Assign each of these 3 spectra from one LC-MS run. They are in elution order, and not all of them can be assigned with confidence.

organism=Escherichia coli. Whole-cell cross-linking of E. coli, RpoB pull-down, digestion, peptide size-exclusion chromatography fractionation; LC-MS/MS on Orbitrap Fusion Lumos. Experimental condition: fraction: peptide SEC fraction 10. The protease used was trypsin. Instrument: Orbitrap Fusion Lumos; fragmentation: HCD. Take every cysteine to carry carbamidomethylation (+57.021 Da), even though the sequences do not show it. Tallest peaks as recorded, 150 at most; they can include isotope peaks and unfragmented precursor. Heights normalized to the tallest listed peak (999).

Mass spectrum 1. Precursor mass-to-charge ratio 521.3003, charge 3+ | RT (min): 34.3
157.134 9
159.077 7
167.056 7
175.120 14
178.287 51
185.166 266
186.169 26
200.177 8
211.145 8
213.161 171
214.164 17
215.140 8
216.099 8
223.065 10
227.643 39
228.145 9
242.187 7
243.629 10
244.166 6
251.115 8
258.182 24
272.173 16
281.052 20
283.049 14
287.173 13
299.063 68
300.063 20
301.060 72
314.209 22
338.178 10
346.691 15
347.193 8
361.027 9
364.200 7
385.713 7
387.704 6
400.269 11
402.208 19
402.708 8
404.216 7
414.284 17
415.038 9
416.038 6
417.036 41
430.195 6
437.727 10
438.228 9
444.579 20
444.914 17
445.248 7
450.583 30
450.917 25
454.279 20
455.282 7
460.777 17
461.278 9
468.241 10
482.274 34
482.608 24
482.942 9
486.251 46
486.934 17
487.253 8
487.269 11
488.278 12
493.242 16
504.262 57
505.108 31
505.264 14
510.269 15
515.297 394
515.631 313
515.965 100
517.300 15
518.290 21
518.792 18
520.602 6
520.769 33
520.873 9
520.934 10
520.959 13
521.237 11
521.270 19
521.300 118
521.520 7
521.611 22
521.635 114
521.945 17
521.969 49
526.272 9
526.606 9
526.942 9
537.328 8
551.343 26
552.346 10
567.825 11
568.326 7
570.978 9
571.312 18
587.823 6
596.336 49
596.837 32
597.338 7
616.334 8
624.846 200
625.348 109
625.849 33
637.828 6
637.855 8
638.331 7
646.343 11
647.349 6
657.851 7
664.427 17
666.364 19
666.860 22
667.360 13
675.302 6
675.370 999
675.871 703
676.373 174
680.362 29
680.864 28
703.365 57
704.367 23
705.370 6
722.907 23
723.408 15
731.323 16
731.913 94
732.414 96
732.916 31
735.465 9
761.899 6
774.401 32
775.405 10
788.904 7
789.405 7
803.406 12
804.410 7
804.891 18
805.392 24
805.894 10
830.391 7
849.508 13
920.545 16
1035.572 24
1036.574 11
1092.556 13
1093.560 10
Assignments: 244.17 y2, 414.28 y3, 551.34 y4, 664.43 y5, 735.47 y6, 849.51 y7, 920.55 y8, 460.78 y8²⁺, 1035.57 y9, 518.29 y9²⁺, 567.83 y10²⁺, 596.34 y11²⁺, 624.85 y12²⁺, 675.37 y13²⁺, 450.58 y13³⁺, 731.91 y14²⁺, 488.28 y14³⁺, 213.16 b2, 314.21 b3, 587.82 y11-NH3²⁺, 616.33 y12-NH3²⁺, 666.36 y13-H2O²⁺, 666.86 y13-NH3²⁺, 722.91 y14-H2O²⁺, 185.17 a2, 515.30 p-H2O³⁺, 521.30 p³⁺, 159.08 TG internal, 215.14 LT internal, 216.10 TGG internal, 186.17 a2 isotope, 214.16 b2 isotope, 450.92 y13³⁺ isotope, 461.28 y8²⁺ isotope, 515.63 p-H2O³⁺ isotope, 515.97 p-H2O³⁺ 2nd isotope, 518.79 y9²⁺ isotope, 521.64 p³⁺ isotope, 521.97 p³⁺ 2nd isotope, 552.35 y4 isotope, 568.33 y10²⁺ isotope, 596.84 y11²⁺ isotope, 597.34 y11²⁺ 2nd isotope, 625.35 y12²⁺ isotope, 625.85 y12²⁺ 2nd isotope, 667.36 y13-NH3²⁺ isotope, 675.87 y13²⁺ isotope, 676.37 y13²⁺ 2nd isotope, 723.41 y14-H2O²⁺ isotope, 732.41 y14²⁺ isotope, 732.92 y14²⁺ 2nd isotope, 1036.57 y9 isotope
ID: VLTGGVDANALHR(+14.02)PK (tentative, 55%); alternatively VLTGGVDANALHRPK(+14.02) (doubtful, 15%)
Neutral mass: 1560.879 Da

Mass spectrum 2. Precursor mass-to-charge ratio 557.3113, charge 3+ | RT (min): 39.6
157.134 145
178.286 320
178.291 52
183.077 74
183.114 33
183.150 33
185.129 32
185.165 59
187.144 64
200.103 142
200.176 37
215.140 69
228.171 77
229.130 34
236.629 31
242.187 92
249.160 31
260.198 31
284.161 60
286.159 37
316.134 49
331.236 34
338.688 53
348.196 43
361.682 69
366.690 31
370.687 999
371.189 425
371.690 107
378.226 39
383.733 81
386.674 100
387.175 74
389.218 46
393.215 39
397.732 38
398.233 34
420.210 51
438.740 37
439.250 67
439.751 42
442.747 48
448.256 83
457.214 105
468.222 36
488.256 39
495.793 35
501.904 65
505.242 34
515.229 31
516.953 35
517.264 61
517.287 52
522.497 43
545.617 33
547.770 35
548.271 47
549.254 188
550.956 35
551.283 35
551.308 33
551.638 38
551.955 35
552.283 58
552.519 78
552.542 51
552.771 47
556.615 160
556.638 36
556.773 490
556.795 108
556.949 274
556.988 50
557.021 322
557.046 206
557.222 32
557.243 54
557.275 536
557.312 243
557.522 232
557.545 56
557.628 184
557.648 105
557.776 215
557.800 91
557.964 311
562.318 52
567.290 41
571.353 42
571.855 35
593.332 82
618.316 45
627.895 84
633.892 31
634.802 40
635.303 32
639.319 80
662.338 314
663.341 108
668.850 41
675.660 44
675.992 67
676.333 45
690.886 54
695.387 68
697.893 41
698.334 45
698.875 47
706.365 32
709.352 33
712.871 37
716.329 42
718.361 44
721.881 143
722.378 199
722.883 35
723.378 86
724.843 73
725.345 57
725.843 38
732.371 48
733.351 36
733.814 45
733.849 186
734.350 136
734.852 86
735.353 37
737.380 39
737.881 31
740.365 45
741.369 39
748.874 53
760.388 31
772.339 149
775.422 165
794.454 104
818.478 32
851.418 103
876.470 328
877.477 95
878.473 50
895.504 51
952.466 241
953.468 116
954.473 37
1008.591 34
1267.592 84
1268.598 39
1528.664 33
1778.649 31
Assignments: none made
ID: no reliable match
Neutral mass: 1668.912 Da

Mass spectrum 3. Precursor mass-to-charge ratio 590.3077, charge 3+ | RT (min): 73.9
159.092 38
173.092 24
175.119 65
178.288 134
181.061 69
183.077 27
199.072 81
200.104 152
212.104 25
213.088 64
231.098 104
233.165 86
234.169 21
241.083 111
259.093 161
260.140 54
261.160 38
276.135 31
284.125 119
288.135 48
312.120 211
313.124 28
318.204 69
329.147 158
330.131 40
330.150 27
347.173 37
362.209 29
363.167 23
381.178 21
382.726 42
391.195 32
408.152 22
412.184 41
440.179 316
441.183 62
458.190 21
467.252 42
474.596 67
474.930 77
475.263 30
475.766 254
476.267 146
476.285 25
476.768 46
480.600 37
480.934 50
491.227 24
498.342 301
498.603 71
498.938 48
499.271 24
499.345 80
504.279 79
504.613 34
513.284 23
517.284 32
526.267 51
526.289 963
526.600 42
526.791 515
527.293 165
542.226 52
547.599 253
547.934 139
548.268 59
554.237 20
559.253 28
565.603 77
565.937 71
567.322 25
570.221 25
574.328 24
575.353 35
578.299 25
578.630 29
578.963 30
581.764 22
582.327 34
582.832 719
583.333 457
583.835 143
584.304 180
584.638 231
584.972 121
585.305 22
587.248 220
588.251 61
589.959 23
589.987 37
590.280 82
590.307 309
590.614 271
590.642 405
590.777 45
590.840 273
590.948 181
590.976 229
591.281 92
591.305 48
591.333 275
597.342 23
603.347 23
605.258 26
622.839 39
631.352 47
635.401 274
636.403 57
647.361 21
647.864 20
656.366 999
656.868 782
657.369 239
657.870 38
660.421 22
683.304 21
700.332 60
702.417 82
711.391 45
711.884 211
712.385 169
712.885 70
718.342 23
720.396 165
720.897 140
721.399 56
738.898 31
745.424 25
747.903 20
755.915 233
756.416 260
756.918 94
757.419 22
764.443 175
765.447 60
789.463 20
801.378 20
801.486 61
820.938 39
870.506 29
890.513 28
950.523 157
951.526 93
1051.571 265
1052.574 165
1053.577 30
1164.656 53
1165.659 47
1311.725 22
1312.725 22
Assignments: none made
ID: no peptide assigned
Neutral mass: 1767.901 Da